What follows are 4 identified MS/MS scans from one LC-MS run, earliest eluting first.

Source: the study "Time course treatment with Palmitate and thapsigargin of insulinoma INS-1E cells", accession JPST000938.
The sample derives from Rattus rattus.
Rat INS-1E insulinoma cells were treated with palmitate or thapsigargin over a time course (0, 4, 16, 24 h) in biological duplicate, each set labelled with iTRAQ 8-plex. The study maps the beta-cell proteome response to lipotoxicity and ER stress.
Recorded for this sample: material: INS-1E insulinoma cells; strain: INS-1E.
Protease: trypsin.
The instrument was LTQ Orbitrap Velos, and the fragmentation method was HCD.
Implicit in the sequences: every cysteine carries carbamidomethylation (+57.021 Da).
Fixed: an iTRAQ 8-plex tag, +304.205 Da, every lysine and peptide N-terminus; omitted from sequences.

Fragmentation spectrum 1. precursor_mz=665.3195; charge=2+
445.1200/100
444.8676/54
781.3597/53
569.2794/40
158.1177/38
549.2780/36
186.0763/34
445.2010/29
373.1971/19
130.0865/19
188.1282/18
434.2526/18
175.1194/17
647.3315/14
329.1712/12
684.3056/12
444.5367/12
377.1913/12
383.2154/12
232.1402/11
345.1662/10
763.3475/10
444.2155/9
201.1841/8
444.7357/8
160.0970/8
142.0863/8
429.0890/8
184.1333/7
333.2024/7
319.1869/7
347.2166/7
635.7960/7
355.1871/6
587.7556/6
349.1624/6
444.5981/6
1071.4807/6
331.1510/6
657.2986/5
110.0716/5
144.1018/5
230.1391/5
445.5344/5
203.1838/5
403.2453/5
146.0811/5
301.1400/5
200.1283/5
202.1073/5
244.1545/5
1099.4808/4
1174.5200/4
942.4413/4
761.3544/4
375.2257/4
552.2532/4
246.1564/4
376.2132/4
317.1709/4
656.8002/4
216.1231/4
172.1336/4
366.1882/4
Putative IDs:
1. EDPDGEHAR	very high
Ion assignments:
445.1200/100 (none)
444.8676/54 (none)
781.3597/53 (y7)
569.2794/40 (y5)
158.1177/38 (none)
549.2780/36 (b2)
186.0763/34 (none)
445.2010/29 (none)
373.1971/19 (none)
130.0865/19 (none)
188.1282/18 (none)
434.2526/18 (b1)
175.1194/17 (y1)
647.3315/14 (none)
329.1712/12 (none)
684.3056/12 (y6)
444.5367/12 (none)
377.1913/12 (none)
383.2154/12 (y3)
232.1402/11 (none)
345.1662/10 (none)
763.3475/10 (y7-H2O)
444.2155/9 (none)
201.1841/8 (none)
444.7357/8 (none)
160.0970/8 (none)
142.0863/8 (none)
429.0890/8 (none)
184.1333/7 (none)
333.2024/7 (none)
319.1869/7 (none)
347.2166/7 (none)
635.7960/7 (none)
355.1871/6 (none)
587.7556/6 (none)
349.1624/6 (none)
444.5981/6 (none)
1071.4807/6 (none)
331.1510/6 (none)
657.2986/5 (none)
110.0716/5 (imm H)
144.1018/5 (none)
230.1391/5 (none)
445.5344/5 (none)
203.1838/5 (none)
403.2453/5 (none)
146.0811/5 (none)
301.1400/5 (none)
200.1283/5 (none)
202.1073/5 (none)
244.1545/5 (none)
1099.4808/4 (none)
1174.5200/4 (none)
942.4413/4 (none)
761.3544/4 (none)
375.2257/4 (none)
552.2532/4 (y5-NH3)
246.1564/4 (y2)
376.2132/4 (none)
317.1709/4 (none)
656.8002/4 (none)
216.1231/4 (none)
172.1336/4 (none)
366.1882/4 (y3-NH3)

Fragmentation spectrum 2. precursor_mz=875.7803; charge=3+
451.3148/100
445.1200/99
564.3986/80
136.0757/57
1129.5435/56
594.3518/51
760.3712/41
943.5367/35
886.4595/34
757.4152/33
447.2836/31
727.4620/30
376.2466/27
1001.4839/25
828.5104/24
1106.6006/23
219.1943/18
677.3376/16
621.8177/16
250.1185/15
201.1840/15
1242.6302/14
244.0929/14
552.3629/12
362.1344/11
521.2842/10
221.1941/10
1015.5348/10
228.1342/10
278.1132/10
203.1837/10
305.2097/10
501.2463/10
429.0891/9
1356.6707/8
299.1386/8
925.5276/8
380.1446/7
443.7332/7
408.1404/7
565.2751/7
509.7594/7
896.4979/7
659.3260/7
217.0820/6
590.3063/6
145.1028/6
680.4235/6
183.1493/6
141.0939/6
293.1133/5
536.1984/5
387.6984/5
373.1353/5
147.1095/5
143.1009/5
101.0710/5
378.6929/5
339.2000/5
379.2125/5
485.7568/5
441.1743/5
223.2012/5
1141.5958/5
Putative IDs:
1. AAFYEDQINYYDTYIK	very high
Ion assignments:
451.3148/100 (y1)
445.1200/99 (none)
564.3986/80 (y2)
136.0757/57 (imm Y)
1129.5435/56 (b7)
594.3518/51 (b3)
760.3712/41 (none)
943.5367/35 (y5)
886.4595/34 (b5)
757.4152/33 (b4)
447.2836/31 (b2)
727.4620/30 (y3)
376.2466/27 (b1)
1001.4839/25 (b6)
828.5104/24 (y4)
1106.6006/23 (y6)
219.1943/18 (none)
677.3376/16 (none)
621.8177/16 (none)
250.1185/15 (internal NY-CO)
201.1840/15 (none)
1242.6302/14 (b8)
244.0929/14 (internal DQ)
552.3629/12 (none)
362.1344/11 (internal YDT-H2O)
521.2842/10 (none)
221.1941/10 (none)
1015.5348/10 (none)
228.1342/10 (internal IN)
278.1132/10 (internal NY)
203.1837/10 (none)
305.2097/10 (tag ion)
501.2463/10 (none)
429.0891/9 (none)
1356.6707/8 (b9)
299.1386/8 (none)
925.5276/8 (y5-H2O)
380.1446/7 (internal YDT)
443.7332/7 (none)
408.1404/7 (internal YED)
565.2751/7 (none)
509.7594/7 (none)
896.4979/7 (none)
659.3260/7 (none)
217.0820/6 (internal DT)
590.3063/6 (none)
145.1028/6 (none)
680.4235/6 (none)
183.1493/6 (none)
141.0939/6 (none)
293.1133/5 (internal YE)
536.1984/5 (internal YEDQ)
387.6984/5 (none)
373.1353/5 (internal EDQ)
147.1095/5 (none)
143.1009/5 (none)
101.0710/5 (imm Q)
378.6929/5 (none)
339.2000/5 (none)
379.2125/5 (none)
485.7568/5 (none)
441.1743/5 (internal NYY)
223.2012/5 (none)
1141.5958/5 (none)

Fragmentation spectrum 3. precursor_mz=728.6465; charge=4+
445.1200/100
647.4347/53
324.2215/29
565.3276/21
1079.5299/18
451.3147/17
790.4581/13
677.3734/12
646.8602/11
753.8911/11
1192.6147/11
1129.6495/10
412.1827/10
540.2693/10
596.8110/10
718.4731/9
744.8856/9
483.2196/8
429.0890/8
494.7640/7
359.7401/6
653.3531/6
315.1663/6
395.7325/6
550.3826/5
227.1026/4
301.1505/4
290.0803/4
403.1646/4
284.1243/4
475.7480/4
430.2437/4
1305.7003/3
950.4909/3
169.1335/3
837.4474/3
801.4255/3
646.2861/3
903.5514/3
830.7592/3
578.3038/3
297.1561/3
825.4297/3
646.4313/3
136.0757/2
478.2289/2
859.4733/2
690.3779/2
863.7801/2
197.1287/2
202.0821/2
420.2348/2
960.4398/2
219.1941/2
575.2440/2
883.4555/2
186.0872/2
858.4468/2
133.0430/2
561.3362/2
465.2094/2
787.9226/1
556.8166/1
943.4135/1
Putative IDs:
1. DGTVLCELINSLYPEGQAPVK	very high
Ion assignments:
445.1200/100 (none)
647.4347/53 (y3)
324.2215/29 (y3++)
565.3276/21 (y8++)
1079.5299/18 (b7)
451.3147/17 (y1)
790.4581/13 (b5)
677.3734/12 (b4)
646.8602/11 (y9++)
753.8911/11 (none)
1192.6147/11 (b8)
1129.6495/10 (y8)
412.1827/10 (internal PEGQ)
540.2693/10 (none)
596.8110/10 (none)
718.4731/9 (y4)
744.8856/9 (none)
483.2196/8 (internal PEGQA)
429.0890/8 (none)
494.7640/7 (none)
359.7401/6 (y4++)
653.3531/6 (none)
315.1663/6 (internal INS)
395.7325/6 (none)
550.3826/5 (y2)
227.1026/4 (internal PE)
301.1505/4 (none)
290.0803/4 (internal CE)
403.1646/4 (internal LCE)
284.1243/4 (internal PEG)
475.7480/4 (none)
430.2437/4 (none)
1305.7003/3 (b9)
950.4909/3 (b6)
169.1335/3 (internal PV-CO)
837.4474/3 (none)
801.4255/3 (none)
646.2861/3 (none)
903.5514/3 (y6)
830.7592/3 (none)
578.3038/3 (b3)
297.1561/3 (internal QAP)
825.4297/3 (none)
646.4313/3 (none)
136.0757/2 (imm Y)
478.2289/2 (internal NSLY)
859.4733/2 (none)
690.3779/2 (none)
863.7801/2 (none)
197.1287/2 (internal PV)
202.0821/2 (internal NS)
420.2348/2 (b1)
960.4398/2 (none)
219.1941/2 (none)
575.2440/2 (none)
883.4555/2 (none)
186.0872/2 (internal GQ)
858.4468/2 (none)
133.0430/2 (imm C(cam))
561.3362/2 (none)
465.2094/2 (none)
787.9226/1 (none)
556.8166/1 (y8-NH3++)
943.4135/1 (none)

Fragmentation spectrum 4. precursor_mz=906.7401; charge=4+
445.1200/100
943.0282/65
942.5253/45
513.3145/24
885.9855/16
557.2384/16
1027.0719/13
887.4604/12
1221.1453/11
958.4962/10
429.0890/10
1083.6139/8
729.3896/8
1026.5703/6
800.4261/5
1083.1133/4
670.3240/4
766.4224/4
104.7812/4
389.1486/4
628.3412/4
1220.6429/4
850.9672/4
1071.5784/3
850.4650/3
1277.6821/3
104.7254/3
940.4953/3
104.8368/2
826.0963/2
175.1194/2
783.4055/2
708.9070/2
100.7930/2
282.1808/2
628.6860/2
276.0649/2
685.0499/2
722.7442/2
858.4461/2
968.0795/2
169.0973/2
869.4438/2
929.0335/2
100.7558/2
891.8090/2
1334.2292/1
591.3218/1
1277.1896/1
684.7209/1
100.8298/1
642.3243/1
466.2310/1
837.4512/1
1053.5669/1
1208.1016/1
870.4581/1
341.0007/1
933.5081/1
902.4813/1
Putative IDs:
1. ATEQLQTALRDPAALPALCDLLASATDPQIR	very high
Ion assignments:
445.1200/100 (none)
943.0282/65 (b15++ isotope)
942.5253/45 (b15++)
513.3145/24 (y4)
885.9855/16 (b14++)
557.2384/16 (internal PALCD)
1027.0719/13 (b17++ isotope)
887.4604/12 (y8)
1221.1453/11 (none)
958.4962/10 (y9)
429.0890/10 (none)
1083.6139/8 (b18++ isotope)
729.3896/8 (y6)
1026.5703/6 (b17++)
800.4261/5 (y7)
1083.1133/4 (b18++)
670.3240/4 (internal PALCDL)
766.4224/4 (b11++)
104.7812/4 (none)
389.1486/4 (internal LCD)
628.3412/4 (y5)
1220.6429/4 (b20++)
850.9672/4 (b13++ isotope)
1071.5784/3 (y10)
850.4650/3 (b13++)
1277.6821/3 (b21++ isotope)
104.7254/3 (none)
940.4953/3 (none)
104.8368/2 (none)
826.0963/2 (none)
175.1194/2 (y1)
783.4055/2 (y7-NH3)
708.9070/2 (b10++)
100.7930/2 (none)
282.1808/2 (internal ALP)
628.6860/2 (none)
276.0649/2 (none)
685.0499/2 (none)
722.7442/2 (none)
858.4461/2 (none)
968.0795/2 (none)
169.0973/2 (none)
869.4438/2 (y8-H2O)
929.0335/2 (none)
100.7558/2 (none)
891.8090/2 (none)
1334.2292/1 (none)
591.3218/1 (none)
1277.1896/1 (b21++)
684.7209/1 (none)
100.8298/1 (none)
642.3243/1 (none)
466.2310/1 (none)
837.4512/1 (none)
1053.5669/1 (y10-H2O)
1208.1016/1 (none)
870.4581/1 (y8-H2O isotope)
341.0007/1 (none)
933.5081/1 (none)
902.4813/1 (precursor-NH3++++)